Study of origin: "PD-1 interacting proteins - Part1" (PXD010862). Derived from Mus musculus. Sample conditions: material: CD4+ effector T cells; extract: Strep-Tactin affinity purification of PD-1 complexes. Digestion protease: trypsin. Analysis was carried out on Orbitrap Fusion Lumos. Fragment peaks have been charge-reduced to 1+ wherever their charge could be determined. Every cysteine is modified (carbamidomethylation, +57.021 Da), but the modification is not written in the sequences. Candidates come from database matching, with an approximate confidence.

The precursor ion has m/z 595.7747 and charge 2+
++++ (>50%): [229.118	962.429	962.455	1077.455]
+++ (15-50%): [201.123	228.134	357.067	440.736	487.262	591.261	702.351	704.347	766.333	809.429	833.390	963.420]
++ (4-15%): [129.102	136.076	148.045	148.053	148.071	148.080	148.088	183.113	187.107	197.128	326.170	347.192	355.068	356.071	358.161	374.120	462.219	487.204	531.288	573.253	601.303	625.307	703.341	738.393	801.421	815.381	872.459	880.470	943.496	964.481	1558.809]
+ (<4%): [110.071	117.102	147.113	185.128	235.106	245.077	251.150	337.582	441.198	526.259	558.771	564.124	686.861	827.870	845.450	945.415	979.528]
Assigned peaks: 147.113 y1 +K, 347.192 y3 +AE, 462.219 y4 +D, 591.261 y5 +E, 704.347 y6 +L, 833.390 y7 +E, 962.429 y8 +E, 1077.455 y9 +D, 229.118 b2 +LD, 358.161 b3 +E, 487.204 b4 +E, 129.102 y1-H2O, 573.253 y5-H2O, 815.381 y7-H2O, 201.123 a2, 245.077 int DE, 374.120 int DEE
Sequence: LDEELEDAEK (confidence 99%)
Calculated monoisotopic mass: 1189.5350 Da | Intensity explained: 49% | Cleavages seen: 8 of 9 | Organism: Mus musculus | Neutral mass: 1189.535 Da | Order taken from the database: A8-E9